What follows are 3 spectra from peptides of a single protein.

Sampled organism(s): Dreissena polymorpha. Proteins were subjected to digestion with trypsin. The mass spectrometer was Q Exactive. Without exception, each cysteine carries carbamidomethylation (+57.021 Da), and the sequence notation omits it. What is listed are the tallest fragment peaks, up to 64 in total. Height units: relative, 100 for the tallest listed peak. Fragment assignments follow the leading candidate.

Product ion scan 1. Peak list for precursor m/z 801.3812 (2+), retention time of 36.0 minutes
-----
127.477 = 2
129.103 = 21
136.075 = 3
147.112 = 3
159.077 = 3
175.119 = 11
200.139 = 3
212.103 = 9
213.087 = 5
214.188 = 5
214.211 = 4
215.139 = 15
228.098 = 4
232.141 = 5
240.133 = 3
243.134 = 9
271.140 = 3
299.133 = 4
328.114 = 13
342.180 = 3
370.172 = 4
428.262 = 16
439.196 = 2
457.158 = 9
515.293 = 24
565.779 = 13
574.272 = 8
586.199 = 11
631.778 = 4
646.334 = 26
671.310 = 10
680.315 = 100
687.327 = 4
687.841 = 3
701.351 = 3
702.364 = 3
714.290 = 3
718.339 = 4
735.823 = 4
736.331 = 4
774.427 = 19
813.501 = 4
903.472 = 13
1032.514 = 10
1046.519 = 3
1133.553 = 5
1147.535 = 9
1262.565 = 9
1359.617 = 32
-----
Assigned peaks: y1 175.119; internal PD 213.087; a2 215.139; y2 232.141; b2 243.134; internal PDD 328.114; y4 428.262; internal EPDD 457.158; y5 515.293; y10^2 574.272; internal PDDEE 586.199; y6 646.334; y12-H2O^2 671.310; y12^2 680.315; internal PDDEEK 714.290; y13-H2O^2 735.823; y13-H2O^2 M+1 736.331; y7 774.427; y8 903.472; y9 1032.514; y10 1147.535; y11 1262.565; y12 1359.617
Best match: LEPDDEEKMSPVGR (confidence 99%)

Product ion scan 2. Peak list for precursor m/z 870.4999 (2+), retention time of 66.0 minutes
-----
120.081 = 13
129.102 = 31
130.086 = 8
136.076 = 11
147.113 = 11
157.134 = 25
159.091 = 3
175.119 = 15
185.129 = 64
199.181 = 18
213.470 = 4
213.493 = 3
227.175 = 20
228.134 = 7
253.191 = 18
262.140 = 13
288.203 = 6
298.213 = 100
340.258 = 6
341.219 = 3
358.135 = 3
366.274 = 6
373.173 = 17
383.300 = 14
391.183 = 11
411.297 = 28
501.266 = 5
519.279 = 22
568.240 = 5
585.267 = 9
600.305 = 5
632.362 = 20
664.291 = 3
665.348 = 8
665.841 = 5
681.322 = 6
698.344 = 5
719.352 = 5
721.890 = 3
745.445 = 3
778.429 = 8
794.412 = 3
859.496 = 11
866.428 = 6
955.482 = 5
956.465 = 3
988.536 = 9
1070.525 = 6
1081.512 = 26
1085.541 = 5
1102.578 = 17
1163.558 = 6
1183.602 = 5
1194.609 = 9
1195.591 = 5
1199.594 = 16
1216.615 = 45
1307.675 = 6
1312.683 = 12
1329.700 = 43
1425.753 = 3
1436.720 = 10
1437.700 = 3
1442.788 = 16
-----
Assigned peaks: y1-H2O 129.102; y1-NH3 130.086; y1 147.113; a2 157.134; b2 185.129; internal LL-CO 199.181; internal LL 227.175; internal LN 228.134; y2 262.140; b3 298.213; internal LLL 340.258; internal LLN 341.219; internal NNE 358.135; y3-H2O 373.173; a4 383.300; y3 391.183; b4 411.297; y4-H2O 501.266; y4 519.279; y10-NH3^2 600.305; y5 632.362; y11^2 665.348; y12^2 721.890; y6 745.445; y7 859.496; y8 988.536; y9-NH3 1085.541; y9 1102.578; y10-NH3 1199.594; y10 1216.615; y11-NH3 1312.683; y11 1329.700; y12-NH3 1425.753; y12 1442.788
Best match: ALLLLNNENILKEDK (confidence 99%)

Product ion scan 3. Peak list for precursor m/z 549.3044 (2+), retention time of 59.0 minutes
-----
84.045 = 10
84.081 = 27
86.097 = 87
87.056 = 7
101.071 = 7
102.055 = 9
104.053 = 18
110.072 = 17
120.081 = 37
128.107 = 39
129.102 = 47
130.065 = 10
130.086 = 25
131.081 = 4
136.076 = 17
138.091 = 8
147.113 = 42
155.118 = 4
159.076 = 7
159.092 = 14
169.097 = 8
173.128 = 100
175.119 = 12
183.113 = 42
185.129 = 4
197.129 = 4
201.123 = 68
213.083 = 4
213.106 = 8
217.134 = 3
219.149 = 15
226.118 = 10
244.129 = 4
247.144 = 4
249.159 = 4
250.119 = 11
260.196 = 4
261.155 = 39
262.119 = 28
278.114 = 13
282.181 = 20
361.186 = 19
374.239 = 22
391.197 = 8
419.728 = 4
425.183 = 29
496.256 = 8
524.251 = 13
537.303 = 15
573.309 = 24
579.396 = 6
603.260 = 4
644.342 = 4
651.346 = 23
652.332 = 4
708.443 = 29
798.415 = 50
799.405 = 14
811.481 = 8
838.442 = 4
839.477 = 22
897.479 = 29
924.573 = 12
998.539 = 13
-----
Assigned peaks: imm. K-NH3 84.081; imm. L/I 86.097; imm. N 87.056; imm. F 120.081; y1-H2O 129.102; y1-NH3 130.086; imm. Y 136.076; y1 147.113; a2 173.128; b2-H2O 183.113; b2 201.123; internal VF-CO 219.149; y2-NH3 244.129; internal VF 247.144; internal NY-CO 250.119; y2 261.155; internal FN 262.119; internal NY 278.114; b3-H2O 282.181; internal VFN 361.186; y3 374.239; y6-NH3^2 391.197; internal FNY 425.183; internal VFNY 524.251; y4 537.303; y5 651.346; y6 798.415; y7 897.479
Best match: VTVFNYINK (confidence 99%)

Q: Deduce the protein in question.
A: Uncharacterized protein (DPMN_187041, A0A9D4I8P9).

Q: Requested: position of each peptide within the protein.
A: LEPDDEEKMSPVGR (504-517), ALLLLNNENILKEDK (580-594), VTVFNYINK (852-860).

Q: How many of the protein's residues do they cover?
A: 38 of 896 amino acid residues (4%).